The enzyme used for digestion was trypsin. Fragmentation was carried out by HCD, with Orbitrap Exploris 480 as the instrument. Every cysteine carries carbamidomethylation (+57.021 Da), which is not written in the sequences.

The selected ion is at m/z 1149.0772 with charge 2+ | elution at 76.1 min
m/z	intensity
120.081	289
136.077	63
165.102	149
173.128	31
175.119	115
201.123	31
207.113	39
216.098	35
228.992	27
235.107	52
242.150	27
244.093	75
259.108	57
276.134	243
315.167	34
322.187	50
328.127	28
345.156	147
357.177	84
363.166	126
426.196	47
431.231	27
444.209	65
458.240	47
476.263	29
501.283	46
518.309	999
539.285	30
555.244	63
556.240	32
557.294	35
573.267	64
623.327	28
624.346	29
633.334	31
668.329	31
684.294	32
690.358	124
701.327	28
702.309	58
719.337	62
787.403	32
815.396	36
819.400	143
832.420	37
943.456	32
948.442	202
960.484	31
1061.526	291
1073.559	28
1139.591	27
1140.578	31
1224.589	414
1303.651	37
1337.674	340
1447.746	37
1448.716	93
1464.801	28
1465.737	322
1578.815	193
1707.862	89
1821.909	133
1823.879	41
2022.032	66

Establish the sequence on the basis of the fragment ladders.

Neutral precursor mass: 2296.140 Da, from m/z 1149.0772 at charge 2+.

y ladder, read from the C-terminal end, beginning with water plus a proton (19.018):
y1 175.119: +156.101 = R
y2 322.187: +147.068 = F
y4 518.309: +196.122 = a gap that fits P + V (order open)
y5 633.334: +115.025 = D
y6 690.358: +57.024 = G
y7 819.400: +129.042 = E
y8 948.442: +129.042 = E
y9 1061.526: +113.084 = L/I
y10 1224.589: +163.063 = Y
y11 1337.674: +113.085 = L/I
y12 1465.737: +128.063 = Q
y13 1578.815: +113.078 = L/I
y14 1707.862: +129.047 = E
y15 1821.909: +114.047 = N
y17 2022.032: +200.123 = a gap that fits L/I + S, or T + V (order open)
Taking the last y ion from MH+ leaves 275.12 = a gap that fits F + Q, or K + M(+15.99) (order open)

In the b series, reading runs from the N-terminus and begins at a proton (1.007):
b2 276.134: +275.127 = a gap that fits F + Q, or K + M(+15.99) (order open)
b3 363.166: +87.032 = S
b(n) 719.337: +356.171 = an unassigned stretch
b(n) 832.420: +113.083 = L/I
b(n) 960.484: +128.064 = Q
b(n) 1073.559: +113.075 = L/I

Joining the ladders at b 363.166 and y 1821.909: 113.08 = L/I

Together the steps give [275.127 Da]SLNELQLYLEEGD[196.122 Da]FR, with each open stretch written as its mass. Each L may be isoleucine.

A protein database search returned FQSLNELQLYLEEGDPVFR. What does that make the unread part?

275.127 Da is FQ, whose residues add up to 275.127.
196.122 Da is PV, whose residues add up to 196.121.
Its calculated mass is 2296.138 Da, and the precursor gives 2296.140.

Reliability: very strong
Ions assigned:
120.081 → imm. F
136.077 → imm. Y
173.128 → int SL-CO
175.119 → y1
201.123 → int SL
216.098 → int QS
242.150 → int LQ
244.093 → int NE
259.108 → b2-NH3
276.134 → b2
315.167 → int SLN
322.187 → y2
345.156 → b3-H2O
357.177 → int LNE
363.166 → b3
444.209 → int SLNE
458.240 → b4-H2O
501.283 → y4-NH3
518.309 → y4
573.267 → b5-NH3
633.334 → y5
690.358 → y6
701.327 → b6-H2O
702.309 → b6-NH3
719.337 → b6
815.396 → b7-NH3
819.400 → y7
832.420 → b7
943.456 → b8-NH3
948.442 → y8
960.484 → b8
1061.526 → y9
1073.559 → b9
1224.589 → y10
1337.674 → y11
1448.716 → y12-NH3
1465.737 → y12
1578.815 → y13
1707.862 → y14
1821.909 → y15
2022.032 → y17